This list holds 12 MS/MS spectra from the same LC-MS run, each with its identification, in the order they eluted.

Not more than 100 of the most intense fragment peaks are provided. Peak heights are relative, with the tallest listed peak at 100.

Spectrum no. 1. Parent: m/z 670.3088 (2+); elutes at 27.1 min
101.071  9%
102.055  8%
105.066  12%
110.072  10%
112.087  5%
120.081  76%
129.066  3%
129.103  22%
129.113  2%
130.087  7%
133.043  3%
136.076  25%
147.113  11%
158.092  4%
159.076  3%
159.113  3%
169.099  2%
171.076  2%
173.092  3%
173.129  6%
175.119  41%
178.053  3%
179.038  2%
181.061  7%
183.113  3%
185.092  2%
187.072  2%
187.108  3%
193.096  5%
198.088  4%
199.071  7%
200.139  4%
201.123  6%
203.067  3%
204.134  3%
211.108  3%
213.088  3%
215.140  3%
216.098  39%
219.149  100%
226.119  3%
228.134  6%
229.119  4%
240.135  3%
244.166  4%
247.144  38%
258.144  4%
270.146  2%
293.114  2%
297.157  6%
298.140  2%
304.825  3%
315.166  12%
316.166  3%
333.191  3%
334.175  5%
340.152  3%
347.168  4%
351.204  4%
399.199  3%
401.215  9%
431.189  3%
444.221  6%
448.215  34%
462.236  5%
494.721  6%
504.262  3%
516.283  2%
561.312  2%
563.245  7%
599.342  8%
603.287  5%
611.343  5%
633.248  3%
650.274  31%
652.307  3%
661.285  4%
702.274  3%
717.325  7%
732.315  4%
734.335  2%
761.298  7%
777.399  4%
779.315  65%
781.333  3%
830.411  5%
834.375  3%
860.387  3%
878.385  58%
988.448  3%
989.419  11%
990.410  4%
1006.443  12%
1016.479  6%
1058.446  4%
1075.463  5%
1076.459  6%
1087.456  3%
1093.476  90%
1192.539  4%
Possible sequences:
* FVSQVESDTGDR 99%
Modifications: none
Observed mass: 1338.603 Da
Order taken from the database: G10-D11
Fragment ions: a2 = 219.149, y10 = 1093.476, Imm-F = 120.081, y7 = 779.315, y8 = 878.385, y1 = 175.119, internal SQ = 216.098, b2 = 247.144, y4 = 448.215, y6 = 650.274, y9 = 1006.443, internal VSQ = 315.166, y9-NH3 = 989.419, Imm-Q = 101.071, Imm-E = 102.055, y5 = 563.245, internal VE-CO = 201.123, y9-H2O(2+) = 494.721, b4-H2O = 444.221, y10-H2O M+1 = 1076.459, internal QV = 228.134, internal VSQ-H2O = 297.157, y10-H2O = 1075.463, Imm-R-NH3 = 112.087, b3 = 334.175, b4 = 462.236, y11 = 1192.539, internal QV-CO = 200.139, y3 = 347.168, y1-NH3 = 158.092, internal VE = 229.119, internal SQ-H2O = 198.088, internal SD = 203.067, internal VS = 187.108, internal VS-CO = 159.113, y4-NH3 = 431.189, b3-H2O = 316.166, internal TG = 159.076, y6-NH3 = 633.248, internal VE-H2O = 211.108, internal VS-H2O = 169.099, Imm-R = 129.113

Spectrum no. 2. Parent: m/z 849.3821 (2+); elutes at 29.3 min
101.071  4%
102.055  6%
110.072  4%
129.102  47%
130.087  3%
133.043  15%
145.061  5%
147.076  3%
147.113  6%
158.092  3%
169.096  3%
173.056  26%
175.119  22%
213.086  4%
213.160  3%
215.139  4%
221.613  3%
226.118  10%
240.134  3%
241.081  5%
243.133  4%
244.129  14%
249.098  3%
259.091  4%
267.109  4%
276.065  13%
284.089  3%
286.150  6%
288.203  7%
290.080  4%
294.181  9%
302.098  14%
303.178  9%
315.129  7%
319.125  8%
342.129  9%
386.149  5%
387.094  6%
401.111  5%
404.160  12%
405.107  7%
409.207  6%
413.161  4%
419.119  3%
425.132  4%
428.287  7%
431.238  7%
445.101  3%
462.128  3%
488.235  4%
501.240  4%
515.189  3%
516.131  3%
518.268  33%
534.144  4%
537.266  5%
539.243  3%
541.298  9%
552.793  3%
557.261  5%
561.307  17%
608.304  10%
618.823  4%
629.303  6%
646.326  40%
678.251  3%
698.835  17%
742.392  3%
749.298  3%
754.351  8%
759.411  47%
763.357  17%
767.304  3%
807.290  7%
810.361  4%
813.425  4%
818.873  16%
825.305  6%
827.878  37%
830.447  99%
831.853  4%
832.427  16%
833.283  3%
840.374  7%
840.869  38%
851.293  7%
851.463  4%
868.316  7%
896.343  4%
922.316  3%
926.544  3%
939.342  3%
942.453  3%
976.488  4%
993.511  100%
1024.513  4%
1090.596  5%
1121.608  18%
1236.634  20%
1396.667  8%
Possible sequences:
* [Carbamyl]-EEC[Carbamidomethyl]DKYALQSQQR 99%
Modifications: carbamylation on the N-terminus and carbamidomethylation on C3
Observed mass: 1696.750 Da
Order taken from the database: none
Fragment ions: y8 = 993.511, y7 = 830.447, y6 = 759.411, y5 = 646.326, precursor-NH3(2+) = 840.869, y4 = 518.268, b1 = 173.056, y1 = 175.119, y10 = 1236.634, y9 = 1121.608, y9(2+) = 561.307, y12(2+) = 763.357, y11(2+) = 698.835, Imm-C(cam) = 133.043, internal DK = 244.129, b2 = 302.098, internal C[Carbamidomethyl]D = 276.065, internal C[Carbamidomethyl]DK = 404.160, y2 = 303.178, y11 = 1396.667, y12-H2O(2+) = 754.351, internal EC[Carbamidomethyl]D = 405.107, b6 = 868.316, y3 = 431.238, precursor-H2O(2+) = 840.374, b6-NH3 = 851.293, y5-NH3 = 629.303, internal EC[Carbamidomethyl]D-H2O = 387.094, y2-NH3 = 286.150, Imm-E = 102.055, a1 = 145.061, internal EC[Carbamidomethyl] = 290.080, Imm-Q = 101.071, y8-NH3 = 976.488, y10(2+) = 618.823, y7-NH3 = 813.425, y4-NH3 = 501.240, b7-NH3 = 922.316, b2-H2O = 284.089, b3 = 462.128, y1-NH3 = 158.092, y9-NH3(2+) = 552.793

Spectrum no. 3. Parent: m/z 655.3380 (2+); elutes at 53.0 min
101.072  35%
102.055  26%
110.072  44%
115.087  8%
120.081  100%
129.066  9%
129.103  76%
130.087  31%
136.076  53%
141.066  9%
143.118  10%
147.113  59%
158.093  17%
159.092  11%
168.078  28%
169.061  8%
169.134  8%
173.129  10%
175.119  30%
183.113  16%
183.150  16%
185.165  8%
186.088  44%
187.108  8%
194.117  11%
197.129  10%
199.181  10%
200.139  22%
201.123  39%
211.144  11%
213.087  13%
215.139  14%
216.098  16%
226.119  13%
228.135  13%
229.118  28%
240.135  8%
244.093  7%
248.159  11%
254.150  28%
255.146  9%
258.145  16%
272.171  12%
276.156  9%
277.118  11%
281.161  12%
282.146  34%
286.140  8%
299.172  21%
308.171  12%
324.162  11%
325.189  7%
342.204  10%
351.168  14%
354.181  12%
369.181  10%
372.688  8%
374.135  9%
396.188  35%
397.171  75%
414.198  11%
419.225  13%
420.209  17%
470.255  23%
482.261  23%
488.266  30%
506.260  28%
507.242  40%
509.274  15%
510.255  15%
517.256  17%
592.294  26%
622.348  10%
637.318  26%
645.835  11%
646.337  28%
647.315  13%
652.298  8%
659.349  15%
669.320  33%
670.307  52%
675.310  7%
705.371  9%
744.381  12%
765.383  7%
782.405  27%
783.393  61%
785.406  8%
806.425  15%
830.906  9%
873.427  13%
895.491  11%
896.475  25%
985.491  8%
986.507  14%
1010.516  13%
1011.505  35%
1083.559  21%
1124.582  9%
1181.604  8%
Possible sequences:
* QGIDILYSGSQ[Deamidated]K 99%
Modifications: deamidation on Q11
Observed mass: 1308.661 Da
Order taken from the database: G9-S10
Fragment ions: y1-H2O = 129.103, b4-NH3 = 397.171, y7 = 783.393, y1 = 147.113, Imm-Y = 136.076, y6 = 670.307, b2 = 186.088, y5 = 507.242, internal ID-CO = 201.123, a1 = 101.072, b4-H2O = 396.188, y9 = 1011.505, b3-NH3 = 282.146, y1-NH3 = 130.087, b2-H2O = 168.078, y9(2+) = 506.260, internal ID = 229.118, precursor-H2O(2+) = 646.337, y8 = 896.475, b3 = 299.172, y4 = 420.209, a2 = 158.093, y2-H2O = 258.145, b5-NH3 = 510.255, b5-H2O = 509.274, b8-NH3 = 873.427, b3-H2O = 281.161, b4 = 414.198, internal IDI = 342.204, b6-H2O = 622.348, y2 = 276.156, y10 = 1124.582, internal GID = 286.140, y11 = 1181.604, b2-NH3 = 169.061, y6-H2O = 652.298, y7-H2O = 765.383

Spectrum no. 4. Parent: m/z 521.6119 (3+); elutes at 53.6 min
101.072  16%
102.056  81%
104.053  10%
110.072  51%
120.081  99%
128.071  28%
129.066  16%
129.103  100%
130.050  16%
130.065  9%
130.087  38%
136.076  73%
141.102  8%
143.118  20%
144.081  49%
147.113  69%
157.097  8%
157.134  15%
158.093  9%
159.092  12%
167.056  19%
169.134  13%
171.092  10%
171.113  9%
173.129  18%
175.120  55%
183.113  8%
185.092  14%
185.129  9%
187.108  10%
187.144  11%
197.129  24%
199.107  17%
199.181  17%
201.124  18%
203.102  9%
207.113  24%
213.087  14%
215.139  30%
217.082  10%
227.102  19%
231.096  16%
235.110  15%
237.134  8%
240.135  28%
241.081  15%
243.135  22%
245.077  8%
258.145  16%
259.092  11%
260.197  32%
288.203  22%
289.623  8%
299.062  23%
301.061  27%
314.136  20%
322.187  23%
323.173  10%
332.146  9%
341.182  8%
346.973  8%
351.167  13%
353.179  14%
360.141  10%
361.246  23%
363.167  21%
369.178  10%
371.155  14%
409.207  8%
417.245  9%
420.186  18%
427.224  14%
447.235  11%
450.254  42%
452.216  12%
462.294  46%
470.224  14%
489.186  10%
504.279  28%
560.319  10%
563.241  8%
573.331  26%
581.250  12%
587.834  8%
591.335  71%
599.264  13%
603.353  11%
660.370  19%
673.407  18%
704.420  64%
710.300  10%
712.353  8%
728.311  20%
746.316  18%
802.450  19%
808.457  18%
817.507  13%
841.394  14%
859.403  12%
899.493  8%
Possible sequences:
* Q[Deamidated]KTEEELLETTLK 99%
Modifications: deamidation on Q1
Observed mass: 1561.814 Da
Order taken from the database: Q1-K2, T3-E6
Fragment ions: y1-H2O = 129.103, a1 = 102.056, y5 = 591.335, y1 = 147.113, y6 = 704.420, y4 = 462.294, y1-NH3 = 130.087, y2 = 260.197, b2-H2O = 240.135, y5-H2O = 573.331, y3 = 361.246, internal ETT-H2O = 314.136, b6-H2O = 728.311, b6 = 746.316, b2 = 258.145, b7-H2O = 841.394, b4-H2O = 470.224, b5-H2O = 599.264, y7 = 817.507, b7 = 859.403, internal TEE = 360.141, internal TEEE = 489.186, b3-H2O(2+) = 171.092, internal ETT = 332.146, b3-H2O = 341.182

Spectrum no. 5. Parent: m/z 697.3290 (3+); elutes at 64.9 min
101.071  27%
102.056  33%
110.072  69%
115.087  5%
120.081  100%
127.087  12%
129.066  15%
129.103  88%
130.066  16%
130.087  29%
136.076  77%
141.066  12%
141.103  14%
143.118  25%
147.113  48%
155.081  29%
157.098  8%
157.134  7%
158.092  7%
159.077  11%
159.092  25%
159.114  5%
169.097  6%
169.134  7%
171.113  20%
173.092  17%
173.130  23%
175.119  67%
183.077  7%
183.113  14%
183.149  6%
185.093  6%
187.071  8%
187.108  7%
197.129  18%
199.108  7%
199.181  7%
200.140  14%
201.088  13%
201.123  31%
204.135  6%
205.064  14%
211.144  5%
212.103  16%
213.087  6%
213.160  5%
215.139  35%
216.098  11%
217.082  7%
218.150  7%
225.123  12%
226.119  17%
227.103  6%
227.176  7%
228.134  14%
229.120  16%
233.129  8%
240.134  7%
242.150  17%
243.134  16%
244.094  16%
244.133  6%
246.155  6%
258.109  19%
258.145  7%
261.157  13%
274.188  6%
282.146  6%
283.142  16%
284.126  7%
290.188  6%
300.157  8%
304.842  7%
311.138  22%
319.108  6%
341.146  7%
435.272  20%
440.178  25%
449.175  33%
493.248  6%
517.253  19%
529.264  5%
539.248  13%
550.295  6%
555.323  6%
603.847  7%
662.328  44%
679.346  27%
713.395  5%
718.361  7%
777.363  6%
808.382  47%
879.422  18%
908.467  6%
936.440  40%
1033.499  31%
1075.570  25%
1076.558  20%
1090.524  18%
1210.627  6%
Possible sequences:
* EAGAEVLSAGDGPGAEEDFLR 99%
Modifications: none
Observed mass: 2088.965 Da
Order taken from the database: E1-A2, A4-D11, F19-L20
Fragment ions: Imm-F = 120.081, y1 = 175.119, y6 = 808.382, y8 = 936.440, a1 = 102.056, y9 = 1033.499, y5 = 679.346, b5-H2O = 440.178, b4-H2O = 311.138, y3 = 435.272, b3 = 258.109, y9(2+) = 517.253, y7 = 879.422, y10 = 1090.524, internal PGA = 226.119, a2 = 173.092, internal GPGA = 283.142, internal GPG = 212.103, internal AGD = 244.094, b2 = 201.088, b6-H2O = 539.248, internal SAG = 216.098, internal AEV = 300.157, y1-NH3 = 158.092, b2-H2O = 183.077, internal AEV-H2O = 282.146, y4 = 550.295

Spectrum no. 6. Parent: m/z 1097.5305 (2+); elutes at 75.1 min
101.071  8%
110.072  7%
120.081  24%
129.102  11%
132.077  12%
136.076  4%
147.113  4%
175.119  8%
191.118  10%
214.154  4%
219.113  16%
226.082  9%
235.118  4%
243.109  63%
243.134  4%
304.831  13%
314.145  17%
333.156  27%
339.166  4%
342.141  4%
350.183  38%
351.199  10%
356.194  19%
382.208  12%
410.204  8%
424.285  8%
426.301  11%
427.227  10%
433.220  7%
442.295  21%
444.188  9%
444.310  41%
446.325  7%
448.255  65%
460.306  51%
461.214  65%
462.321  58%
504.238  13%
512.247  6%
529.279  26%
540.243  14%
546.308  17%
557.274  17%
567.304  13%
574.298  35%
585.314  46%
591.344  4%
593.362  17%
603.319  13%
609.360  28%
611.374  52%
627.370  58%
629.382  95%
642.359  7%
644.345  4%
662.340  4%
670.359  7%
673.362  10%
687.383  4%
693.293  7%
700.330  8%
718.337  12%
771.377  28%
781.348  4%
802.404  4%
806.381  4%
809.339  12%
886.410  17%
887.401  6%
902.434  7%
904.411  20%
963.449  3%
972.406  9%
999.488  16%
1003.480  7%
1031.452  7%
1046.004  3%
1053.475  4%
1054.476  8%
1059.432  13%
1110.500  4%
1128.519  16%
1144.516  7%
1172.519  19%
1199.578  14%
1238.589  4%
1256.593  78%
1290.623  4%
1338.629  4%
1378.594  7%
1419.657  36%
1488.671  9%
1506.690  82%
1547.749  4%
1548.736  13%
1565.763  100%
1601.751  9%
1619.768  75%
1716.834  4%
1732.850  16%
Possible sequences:
* FANQILSYGAELDADHPGFK isolated at M+1 90%
Modifications: none
Observed mass: 2193.046 Da (M+1 peak)
Order taken from the database: F1-A2, A14-D15, G18-F19
Fragment ions: y14 = 1506.690, y12 = 1256.593, y15 = 1619.768, b4 = 461.214, y4 = 448.255, internal NQ = 243.109, y5 = 585.314, y13 = 1419.657, b5 = 574.298, y7 = 771.377, b3 = 333.156, Imm-F = 120.081, internal NQI = 356.194, b5-NH3 = 557.274, internal ANQ = 314.145, a5 = 546.308, y8 = 886.410, y16 = 1732.850, y9 = 999.488, y10 = 1128.519, b2 = 219.113, y11 = 1199.578, y1-H2O = 129.102, y3 = 351.199, internal ANQI = 427.227, a2 = 191.118, y14-H2O = 1488.671, b4-NH3 = 444.188, y15-H2O = 1601.751, Imm-Q = 101.071, b6-NH3 = 670.359, Imm-H = 110.072, a4 = 433.220, internal HP = 235.118, y1 = 147.113, b12-NH3 = 1290.623, y12-H2O = 1238.589, b6 = 687.383, internal EL = 243.134, Imm-Y = 136.076

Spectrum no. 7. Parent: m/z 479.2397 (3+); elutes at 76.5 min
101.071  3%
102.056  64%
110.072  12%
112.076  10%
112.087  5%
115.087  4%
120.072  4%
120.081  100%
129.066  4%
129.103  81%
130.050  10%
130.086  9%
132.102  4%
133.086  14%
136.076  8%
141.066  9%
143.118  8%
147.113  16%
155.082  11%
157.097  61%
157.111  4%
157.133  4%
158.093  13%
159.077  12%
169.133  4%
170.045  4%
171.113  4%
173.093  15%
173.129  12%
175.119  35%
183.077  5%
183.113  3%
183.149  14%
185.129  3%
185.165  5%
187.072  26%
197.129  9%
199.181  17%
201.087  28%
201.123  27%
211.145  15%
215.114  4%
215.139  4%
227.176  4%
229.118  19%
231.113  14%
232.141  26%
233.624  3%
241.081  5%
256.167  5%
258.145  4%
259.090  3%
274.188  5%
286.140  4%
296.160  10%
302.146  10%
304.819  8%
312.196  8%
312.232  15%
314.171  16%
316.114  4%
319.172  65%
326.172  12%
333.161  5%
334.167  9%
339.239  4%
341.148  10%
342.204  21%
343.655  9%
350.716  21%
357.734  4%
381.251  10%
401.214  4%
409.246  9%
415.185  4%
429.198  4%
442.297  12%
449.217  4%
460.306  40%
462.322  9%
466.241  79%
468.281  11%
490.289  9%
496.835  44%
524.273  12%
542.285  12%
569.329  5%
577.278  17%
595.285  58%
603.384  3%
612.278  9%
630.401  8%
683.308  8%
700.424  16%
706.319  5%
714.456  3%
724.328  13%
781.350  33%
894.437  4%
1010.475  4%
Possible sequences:
* EALIDLGEEFSGR 99%
Modifications: none
Observed mass: 1434.697 Da
Order taken from the database: E1-A2, I4-D5
Fragment ions: Imm-F = 120.081, y4 = 466.241, y3 = 319.172, a1 = 102.056, y5 = 595.285, y1 = 175.119, y7 = 781.350, b2 = 201.087, internal ID-CO = 201.123, y2 = 232.141, internal GE = 187.072, internal LID = 342.204, internal ID = 229.118, y5-H2O = 577.278, internal LI-CO = 199.181, b3 = 314.171, a2 = 173.093, y6 = 724.328, y1-NH3 = 158.093, b5 = 542.285, internal GE-CO = 159.077, b5-H2O = 524.273, y3-NH3 = 302.146, b3-H2O = 296.160, b4-H2O = 409.246, internal LG-CO = 143.118, Imm-R-NH3 = 112.087, b2-H2O = 183.077, y6-H2O = 706.319, internal LGEE = 429.198, internal LI = 227.176, internal GEE = 316.114, y8 = 894.437, internal DLG = 286.140, internal AL-CO = 157.133, y4-NH3 = 449.217, internal LG = 171.113, internal DLGE = 415.185, y2-NH3 = 215.114, internal AL = 185.129, y4(2+) = 233.624

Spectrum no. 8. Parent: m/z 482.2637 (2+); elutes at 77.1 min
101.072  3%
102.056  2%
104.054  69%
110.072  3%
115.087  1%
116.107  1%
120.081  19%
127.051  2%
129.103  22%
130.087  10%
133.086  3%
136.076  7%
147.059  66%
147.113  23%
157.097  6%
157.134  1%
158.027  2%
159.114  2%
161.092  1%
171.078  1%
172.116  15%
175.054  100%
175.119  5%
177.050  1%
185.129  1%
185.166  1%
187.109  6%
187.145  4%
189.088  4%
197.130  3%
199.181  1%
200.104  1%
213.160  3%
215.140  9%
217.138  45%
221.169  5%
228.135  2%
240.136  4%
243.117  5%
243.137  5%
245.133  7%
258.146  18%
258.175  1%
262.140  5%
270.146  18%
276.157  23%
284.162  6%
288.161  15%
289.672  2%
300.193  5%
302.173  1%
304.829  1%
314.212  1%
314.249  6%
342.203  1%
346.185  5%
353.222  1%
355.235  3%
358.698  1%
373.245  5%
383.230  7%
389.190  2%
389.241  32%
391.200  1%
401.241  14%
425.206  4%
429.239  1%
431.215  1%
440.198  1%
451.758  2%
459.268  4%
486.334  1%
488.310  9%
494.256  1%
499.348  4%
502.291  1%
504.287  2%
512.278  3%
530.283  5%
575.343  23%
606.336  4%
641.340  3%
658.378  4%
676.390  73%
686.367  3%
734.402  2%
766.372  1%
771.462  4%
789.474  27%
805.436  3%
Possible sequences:
* [Carbamyl]-MITSVLEK 99%
Modifications: carbamylation on the N-terminus
Observed mass: 962.513 Da
Order taken from the database: none
Fragment ions: b1 = 175.054, y6 = 676.390, Imm-M = 104.054, a1 = 147.059, y3 = 389.241, y7 = 789.474, y1 = 147.113, y2 = 276.157, y5 = 575.343, y1-H2O = 129.103, y2-H2O = 258.146, internal ITSV = 401.241, y1-NH3 = 130.087, y4 = 488.310, internal IT = 215.140, internal ITS-H2O = 284.162, internal SV = 187.109, internal LE = 243.137, internal SVL = 300.193, y7-H2O = 771.462, internal IT-CO = 187.145, internal TS = 189.088, y6-H2O = 658.378, internal VL = 213.160, internal IT-H2O = 197.130, internal SV-CO = 159.114, Imm-E = 102.056, b3 = 389.190, internal TS-H2O = 171.078, internal TS-CO = 161.092, internal VL-CO = 185.166, internal SVLE = 429.239, internal ITS = 302.173, internal VLE = 342.203

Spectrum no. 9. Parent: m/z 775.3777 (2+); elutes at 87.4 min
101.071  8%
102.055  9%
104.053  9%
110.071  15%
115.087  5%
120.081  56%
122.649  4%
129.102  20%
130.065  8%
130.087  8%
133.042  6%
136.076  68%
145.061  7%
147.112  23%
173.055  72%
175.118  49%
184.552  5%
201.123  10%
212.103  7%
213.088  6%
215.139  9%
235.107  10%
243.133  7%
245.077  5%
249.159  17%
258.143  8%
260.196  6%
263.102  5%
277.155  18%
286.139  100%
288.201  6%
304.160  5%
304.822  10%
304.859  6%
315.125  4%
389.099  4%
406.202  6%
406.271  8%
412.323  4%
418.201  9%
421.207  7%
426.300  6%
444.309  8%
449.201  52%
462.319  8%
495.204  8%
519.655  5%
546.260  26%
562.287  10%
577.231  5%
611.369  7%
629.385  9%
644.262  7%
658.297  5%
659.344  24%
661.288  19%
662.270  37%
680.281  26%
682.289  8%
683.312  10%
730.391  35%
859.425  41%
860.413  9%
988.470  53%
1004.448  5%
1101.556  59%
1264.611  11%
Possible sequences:
* [Carbamyl]-ELYLEEALQNER 99%
Modifications: carbamylation on the N-terminus
Observed mass: 1548.741 Da
Order taken from the database: E6-A7
Fragment ions: b2 = 286.139, b1 = 173.055, Imm-Y = 136.076, y9 = 1101.556, y8 = 988.470, b3 = 449.201, y1 = 175.118, y7 = 859.425, y4 = 546.260, y5 = 659.344, internal LY = 277.155, internal LY-CO = 249.159, y10 = 1264.611, b4 = 562.287, y3 = 418.201, internal LE-CO = 215.139, Imm-E = 102.055, Imm-Q = 101.071, a2 = 258.143, a1 = 145.061, internal LE = 243.133, a3 = 421.207, y2 = 304.160

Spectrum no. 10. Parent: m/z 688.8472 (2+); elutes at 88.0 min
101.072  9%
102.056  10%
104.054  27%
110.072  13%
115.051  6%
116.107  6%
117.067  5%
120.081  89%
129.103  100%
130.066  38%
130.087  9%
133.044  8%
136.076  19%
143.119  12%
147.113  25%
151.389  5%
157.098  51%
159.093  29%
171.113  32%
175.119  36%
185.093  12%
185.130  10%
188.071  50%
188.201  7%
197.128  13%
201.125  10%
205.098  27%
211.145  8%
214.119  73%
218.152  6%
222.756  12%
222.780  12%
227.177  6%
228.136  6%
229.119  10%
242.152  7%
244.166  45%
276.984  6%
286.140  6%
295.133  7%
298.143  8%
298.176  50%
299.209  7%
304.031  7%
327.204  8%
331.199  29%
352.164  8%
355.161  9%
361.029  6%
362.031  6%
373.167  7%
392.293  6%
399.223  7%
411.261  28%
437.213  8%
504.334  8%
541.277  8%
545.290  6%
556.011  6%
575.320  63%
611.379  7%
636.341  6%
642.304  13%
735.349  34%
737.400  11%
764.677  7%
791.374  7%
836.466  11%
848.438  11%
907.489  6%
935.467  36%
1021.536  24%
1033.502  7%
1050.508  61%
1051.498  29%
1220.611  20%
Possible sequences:
* [Carbamyl]-LGLDSLC[Carbamidomethyl]PFSPK 99%
Modifications: carbamylation on the N-terminus and carbamidomethylation on C7
Observed mass: 1375.680 Da
Order taken from the database: P8-F9
Fragment ions: a1 = 129.103, Imm-F = 120.081, b2 = 214.119, y5 = 575.320, y9 = 1050.508, b1 = 157.098, y2 = 244.166, y8 = 935.467, y6 = 735.349, internal GL = 171.113, y3 = 331.199, y1 = 147.113, y11 = 1220.611, internal GL-CO = 143.119, internal SP = 185.093, y7 = 848.438, internal SL = 201.125, internal LD = 229.119, y1-NH3 = 130.087, b3 = 327.204, Imm-C(cam) = 133.044, a3 = 299.209, internal GLD = 286.140

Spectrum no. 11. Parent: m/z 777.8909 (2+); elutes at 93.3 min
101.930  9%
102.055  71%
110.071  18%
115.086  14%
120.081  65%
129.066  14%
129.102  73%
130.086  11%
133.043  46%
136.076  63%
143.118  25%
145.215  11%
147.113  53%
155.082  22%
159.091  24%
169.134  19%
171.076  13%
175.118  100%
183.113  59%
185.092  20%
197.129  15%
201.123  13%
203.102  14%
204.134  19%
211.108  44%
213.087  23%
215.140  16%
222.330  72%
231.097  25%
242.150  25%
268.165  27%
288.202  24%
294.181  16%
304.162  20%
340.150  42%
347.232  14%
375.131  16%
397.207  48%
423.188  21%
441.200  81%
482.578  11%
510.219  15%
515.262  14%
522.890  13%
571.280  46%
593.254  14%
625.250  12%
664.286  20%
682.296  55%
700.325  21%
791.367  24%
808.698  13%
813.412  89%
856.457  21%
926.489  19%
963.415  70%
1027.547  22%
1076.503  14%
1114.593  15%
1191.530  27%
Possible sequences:
* [Gln->pyro-Glu]-QVETSTILENYFK 99%
Modifications: cyclisation to pyroglutamate on the N-terminus
Observed mass: 1553.767 Da
Order taken from the database: Q1-V2, N10-Y11
Fragment ions: y6 = 813.412, b4 = 441.200, y1-H2O = 129.102, Imm-E = 102.055, Imm-F = 120.081, Imm-Y = 136.076, a2 = 183.113, y1 = 147.113, y4 = 571.280, b2 = 211.108, b3 = 340.150, y8 = 1027.547, b4-H2O = 423.188, y5 = 700.325, y7 = 926.489, y2 = 294.181, b5-H2O = 510.219, y1-NH3 = 130.086

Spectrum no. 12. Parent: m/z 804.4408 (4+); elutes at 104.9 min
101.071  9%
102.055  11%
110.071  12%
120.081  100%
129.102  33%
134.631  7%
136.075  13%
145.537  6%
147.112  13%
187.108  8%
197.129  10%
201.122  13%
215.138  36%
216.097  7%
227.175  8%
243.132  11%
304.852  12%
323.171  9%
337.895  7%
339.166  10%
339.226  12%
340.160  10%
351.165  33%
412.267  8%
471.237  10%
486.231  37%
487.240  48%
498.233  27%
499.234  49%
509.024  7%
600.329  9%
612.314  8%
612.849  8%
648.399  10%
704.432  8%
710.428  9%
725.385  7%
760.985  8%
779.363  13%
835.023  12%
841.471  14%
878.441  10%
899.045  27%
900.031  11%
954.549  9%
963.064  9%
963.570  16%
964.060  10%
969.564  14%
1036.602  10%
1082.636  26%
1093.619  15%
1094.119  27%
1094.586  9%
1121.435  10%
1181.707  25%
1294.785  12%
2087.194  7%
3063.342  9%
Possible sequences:
* ELDINTDGAVNFQEFLILVIKMGVAAHKK isolated at M+1 85%
Modifications: none
Observed mass: 3213.734 Da (M+1 peak)
Order taken from the database: E1-L2, D3-I4, N5-V10, E14-F15, G23-A26, H27-K28
Fragment ions: Imm-F = 120.081, a2 = 215.138, y1-H2O = 129.102, y19(2+) M+1 = 1094.119, y16(2+) = 899.045, y10 = 1082.636, y11 = 1181.707, y17(2+) M+1 = 963.570, y19(2+) = 1093.619, y9 = 969.564, y8 = 841.471, y1 = 147.112, y12 = 1294.785, Imm-H = 110.071, a1 = 102.055, b2 = 243.132, b4 = 471.237, y18(2+) = 1036.602, y17(2+) = 963.064, y17-NH3(2+) = 954.549, Imm-Q = 101.071, y7 = 710.428, y13(2+) = 704.432, y14(2+) = 760.985, internal LI = 227.175, y3 = 412.267, internal NT = 216.097

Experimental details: Sampled organism(s): Homo sapiens. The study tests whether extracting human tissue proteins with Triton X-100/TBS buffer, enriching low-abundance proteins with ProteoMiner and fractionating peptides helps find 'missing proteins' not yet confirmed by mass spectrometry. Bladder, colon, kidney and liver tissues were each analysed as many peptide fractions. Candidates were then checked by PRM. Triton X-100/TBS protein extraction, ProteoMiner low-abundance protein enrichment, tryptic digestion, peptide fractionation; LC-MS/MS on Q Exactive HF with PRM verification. Conditions of this sample: material: liver tissue; method: LC-MS/MS, Q Exactive HF. Cleavage enzyme: trypsin. Which fragmentation method? HCD.